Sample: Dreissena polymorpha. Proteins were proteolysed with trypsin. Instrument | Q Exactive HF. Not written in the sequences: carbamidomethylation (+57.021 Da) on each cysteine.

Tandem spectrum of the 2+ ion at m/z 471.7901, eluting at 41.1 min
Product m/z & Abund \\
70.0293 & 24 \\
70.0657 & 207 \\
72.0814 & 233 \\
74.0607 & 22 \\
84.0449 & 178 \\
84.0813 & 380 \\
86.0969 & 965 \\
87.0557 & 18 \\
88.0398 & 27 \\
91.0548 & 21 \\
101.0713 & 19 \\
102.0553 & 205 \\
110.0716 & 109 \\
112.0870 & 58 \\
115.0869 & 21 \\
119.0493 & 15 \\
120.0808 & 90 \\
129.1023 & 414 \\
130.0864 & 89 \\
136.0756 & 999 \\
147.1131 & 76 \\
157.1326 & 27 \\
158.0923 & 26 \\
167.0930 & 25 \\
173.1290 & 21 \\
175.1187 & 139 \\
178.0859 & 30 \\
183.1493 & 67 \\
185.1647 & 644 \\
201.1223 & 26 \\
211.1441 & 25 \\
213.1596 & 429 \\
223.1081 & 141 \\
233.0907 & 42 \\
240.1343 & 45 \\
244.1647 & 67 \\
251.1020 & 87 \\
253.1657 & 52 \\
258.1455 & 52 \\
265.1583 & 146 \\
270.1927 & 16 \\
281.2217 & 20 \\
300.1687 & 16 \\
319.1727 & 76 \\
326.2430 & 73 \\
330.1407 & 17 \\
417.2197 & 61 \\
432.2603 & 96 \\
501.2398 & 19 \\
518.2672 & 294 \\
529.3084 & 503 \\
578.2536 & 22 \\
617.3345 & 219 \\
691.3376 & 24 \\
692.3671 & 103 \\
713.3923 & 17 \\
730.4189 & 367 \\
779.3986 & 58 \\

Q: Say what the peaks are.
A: 175.1187 = y1+ +R, 417.2197 = y4+ +GAN, 518.2672 = y5+ +T, 617.3345 = y6+ +V, 730.4189 = y7+ +L, 213.1596 = b2+ +IV, 326.2430 = b3+ +L, 158.0923 = y1-NH3+, 501.2398 = y5-NH3+, 300.1687 = y6-H2O++, 713.3923 = y7-NH3+, 185.1647 = a2+, 173.1290 = internal-VT-CO, 201.1223 = internal-VT, 240.1343 = internal-VTG-H2O, 258.1455 = internal-VTG, 72.0814 = V immonium, 74.0607 = T immonium, 86.0969 = L/I immonium, 87.0557 = N immonium, 112.0870 = R-NH3 immonium

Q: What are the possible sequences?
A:
1) IVLVTGANR | 0.98

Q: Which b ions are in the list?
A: b2 and b3.

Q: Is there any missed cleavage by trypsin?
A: Zero missed sites.

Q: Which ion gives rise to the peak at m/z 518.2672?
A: Ion y5+ is the peak at m/z 518.2672: the last 5 residues (TGANR), charge 1+.